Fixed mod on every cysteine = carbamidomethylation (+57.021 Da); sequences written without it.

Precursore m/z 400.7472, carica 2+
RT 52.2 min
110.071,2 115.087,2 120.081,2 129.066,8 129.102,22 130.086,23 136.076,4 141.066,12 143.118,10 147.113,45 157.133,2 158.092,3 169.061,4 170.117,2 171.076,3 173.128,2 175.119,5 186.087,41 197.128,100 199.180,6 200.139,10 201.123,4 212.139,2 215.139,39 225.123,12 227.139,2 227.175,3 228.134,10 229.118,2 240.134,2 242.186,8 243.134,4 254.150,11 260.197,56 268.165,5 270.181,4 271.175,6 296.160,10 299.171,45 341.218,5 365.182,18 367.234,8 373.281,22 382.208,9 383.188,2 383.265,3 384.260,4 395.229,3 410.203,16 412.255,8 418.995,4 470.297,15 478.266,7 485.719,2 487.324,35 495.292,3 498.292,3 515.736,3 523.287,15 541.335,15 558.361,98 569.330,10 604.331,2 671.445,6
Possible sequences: {"ELANILK": "99%"}
Chemical formula: C36H65N9O11
Precursor mass error: -0.6 ppm
Share of listed intensity explained: 67%
Measured neutral mass: 799.480 Da
Stretches of unproven order: none
Fragment ions: y1-H2O (129.102) | y1-NH3 (130.086) | y1 (147.113) | internal-AN-CO (158.092) | internal-AN (186.087) | internal-IL-CO (199.180) | internal-NI-CO (200.139) | a2 (215.139) | b2-H2O (225.123) | internal-IL (227.175) | internal-NI (228.134) | y2-H2O (242.186) | b2 (243.134) | y2 (260.197) | b3-H2O (296.160) | internal-LAN (299.171) | internal-NIL (341.218) | y3 (373.281) | b4-H2O (410.203) | internal-LANI (412.255) | y4-NH3 (470.297) | y4 (487.324) | b5-H2O (523.287) | y5-NH3 (541.335) | y5 (558.361) | y6 (671.445)

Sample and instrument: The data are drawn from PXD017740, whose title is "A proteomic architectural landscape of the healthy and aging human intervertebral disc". The sample is from Homo sapiens. Sample details: material: intervertebral disc; extract: 4M guanidine hydrochloride extract, tryptic peptides; fraction: high pH reversed-phase fraction 2. Proteins were digested with trypsin. Instrument and fragmentation method: Orbitrap Fusion Lumos, HCD.